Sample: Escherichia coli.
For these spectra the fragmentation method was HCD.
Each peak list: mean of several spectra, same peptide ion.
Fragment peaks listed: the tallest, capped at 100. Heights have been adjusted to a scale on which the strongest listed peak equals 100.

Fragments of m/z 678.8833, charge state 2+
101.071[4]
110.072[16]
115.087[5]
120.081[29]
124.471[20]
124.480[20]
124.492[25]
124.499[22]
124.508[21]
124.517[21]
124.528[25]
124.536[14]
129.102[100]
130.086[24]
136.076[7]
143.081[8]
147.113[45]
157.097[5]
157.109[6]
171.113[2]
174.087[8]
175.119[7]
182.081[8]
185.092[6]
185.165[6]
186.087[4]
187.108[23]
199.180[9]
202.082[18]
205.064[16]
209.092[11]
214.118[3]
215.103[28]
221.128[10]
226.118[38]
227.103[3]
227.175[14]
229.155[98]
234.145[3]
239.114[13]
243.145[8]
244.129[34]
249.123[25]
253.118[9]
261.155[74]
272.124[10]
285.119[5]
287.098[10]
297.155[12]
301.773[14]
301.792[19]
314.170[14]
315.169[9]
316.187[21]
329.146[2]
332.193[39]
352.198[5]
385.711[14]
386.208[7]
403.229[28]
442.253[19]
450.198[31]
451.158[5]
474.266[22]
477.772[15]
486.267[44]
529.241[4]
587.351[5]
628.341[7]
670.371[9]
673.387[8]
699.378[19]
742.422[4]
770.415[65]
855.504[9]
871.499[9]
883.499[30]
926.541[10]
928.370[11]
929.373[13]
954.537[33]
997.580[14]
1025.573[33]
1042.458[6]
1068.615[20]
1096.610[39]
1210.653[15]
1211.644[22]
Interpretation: RTLDAAAALAAANK, near certain, 99%
Intensity explained: 51% | Cleavages seen: 9 of 13 | Order not shown by the fragments: R1-D4
Labelled peaks:
| m/z | ion |
|---|---|
| 129.102 | y1-18 |
| 130.086 | y1-17 |
| 147.113 | y1 |
| 214.118 | internal-AAA |
| 243.145 | y2-18 |
| 244.129 | y2-17 |
| 261.155 | y2 |
| 315.169 | y3-17 |
| 329.146 | internal-DAAA |
| 332.193 | y3 |
| 385.711 | b8^2+ |
| 386.208 | b8^2+ 13C |
| 403.229 | y4 |
| 442.253 | b9^2+ |
| 474.266 | y5 |
| 477.772 | b10^2+ |
| 486.267 | b4 |
| 587.351 | y6 |
| 628.341 | b6 |
| 670.371 | prec-17^2+ |
| 699.378 | b7 |
| 742.422 | a8 |
| 770.415 | b8 |
| 855.504 | a9 |
| 871.499 | y10 |
| 883.499 | b9 |
| 926.541 | a10 |
| 954.537 | b10 |
| 997.580 | a11 |
| 1025.573 | b11 |
| 1068.615 | a12 |
| 1096.610 | b12 |
| 1210.653 | b13 |
| 1211.644 | b13 13C |